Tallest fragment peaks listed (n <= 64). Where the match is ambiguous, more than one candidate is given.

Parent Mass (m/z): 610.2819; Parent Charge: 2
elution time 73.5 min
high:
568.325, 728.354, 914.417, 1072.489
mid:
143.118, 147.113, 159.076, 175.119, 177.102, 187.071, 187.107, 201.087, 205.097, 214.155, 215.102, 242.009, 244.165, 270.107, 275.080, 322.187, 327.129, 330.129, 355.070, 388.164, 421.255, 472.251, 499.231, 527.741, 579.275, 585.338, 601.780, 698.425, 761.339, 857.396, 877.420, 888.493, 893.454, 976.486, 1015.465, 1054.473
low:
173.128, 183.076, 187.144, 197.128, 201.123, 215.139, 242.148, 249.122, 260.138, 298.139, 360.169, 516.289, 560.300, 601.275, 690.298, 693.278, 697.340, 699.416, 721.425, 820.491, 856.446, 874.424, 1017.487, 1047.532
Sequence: FGTGEC[Carbamidomethyl]FVFR (confident)
Theoretical neutral mass: 1218.5492 Da | Bond coverage: 9 of 9 | Protein's organism: Homo sapiens | Measured neutral mass: 1218.549 Da
What each peak is: 914.417 y7 | 728.354 y5 | 1072.489 y9 | 568.325 y4 | 527.741 y9-H2O^2 | 857.396 y6 | 175.119 y1 | 322.187 y2 | 205.097 b2 | 1015.465 y8 | 421.255 y3 | 177.102 a2 | 1054.473 y9-H2O | 159.076 internal GT | 499.231 y8-H2O^2 | 187.071 internal GE | 601.275 precursor-H2O^2

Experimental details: Source organism: Homo sapiens. The sample: strain: NB4; material: cells; medium: RPMI-1640; method: label-free nanoLC-MS/MS, Q Exactive, Top10 HCD. The method of fragmentation was HCD.